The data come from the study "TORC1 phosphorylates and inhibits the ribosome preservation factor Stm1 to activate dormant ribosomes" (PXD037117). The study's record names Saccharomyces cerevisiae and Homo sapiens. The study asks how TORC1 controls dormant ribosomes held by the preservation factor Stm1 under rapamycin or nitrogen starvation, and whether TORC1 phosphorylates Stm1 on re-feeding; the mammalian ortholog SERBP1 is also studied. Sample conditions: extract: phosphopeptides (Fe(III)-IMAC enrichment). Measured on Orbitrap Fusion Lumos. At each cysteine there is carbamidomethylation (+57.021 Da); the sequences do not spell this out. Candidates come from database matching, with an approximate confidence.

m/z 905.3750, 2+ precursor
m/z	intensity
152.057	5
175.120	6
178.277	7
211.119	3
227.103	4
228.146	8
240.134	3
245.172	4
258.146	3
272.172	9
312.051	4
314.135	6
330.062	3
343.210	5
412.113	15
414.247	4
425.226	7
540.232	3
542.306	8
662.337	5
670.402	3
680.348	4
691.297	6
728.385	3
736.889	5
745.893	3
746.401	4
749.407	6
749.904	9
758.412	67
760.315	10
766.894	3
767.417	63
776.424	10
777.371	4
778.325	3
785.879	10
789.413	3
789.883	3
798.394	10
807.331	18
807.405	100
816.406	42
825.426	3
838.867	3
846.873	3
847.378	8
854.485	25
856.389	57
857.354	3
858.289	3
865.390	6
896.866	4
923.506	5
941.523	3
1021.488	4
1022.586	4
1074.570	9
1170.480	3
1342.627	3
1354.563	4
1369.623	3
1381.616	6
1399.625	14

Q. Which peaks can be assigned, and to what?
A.
175.120  y1
272.172  y2
343.210  y3
414.247  y4
542.306  y5
670.402  y6
854.485  y8
1021.488  y9
228.146  b2
923.506  y9-H3PO4
1022.586  y10-H3PO4
211.119  b2-NH3
425.226  b4-H3PO4
691.297  b6-H3PO4
858.289  b7-H3PO4
1170.480  b10-H3PO4
856.389  parent-H3PO4^2
896.866  parent-NH3^2
240.134  AAP internal

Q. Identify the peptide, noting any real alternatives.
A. ARS(ph)QS(ph)VS(ph)PSKQAAPR
P(correct): 95%
Runners-up: none found

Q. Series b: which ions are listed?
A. b2.

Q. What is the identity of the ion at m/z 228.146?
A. m/z 228.146: b2, the first 2 residues (AR), charge 1+.

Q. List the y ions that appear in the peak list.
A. y1, y2, y3, y4, y5, y6, y8 and y9.

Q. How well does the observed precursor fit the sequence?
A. The theoretical m/z is 905.3759, which gives an error of -1.0 ppm.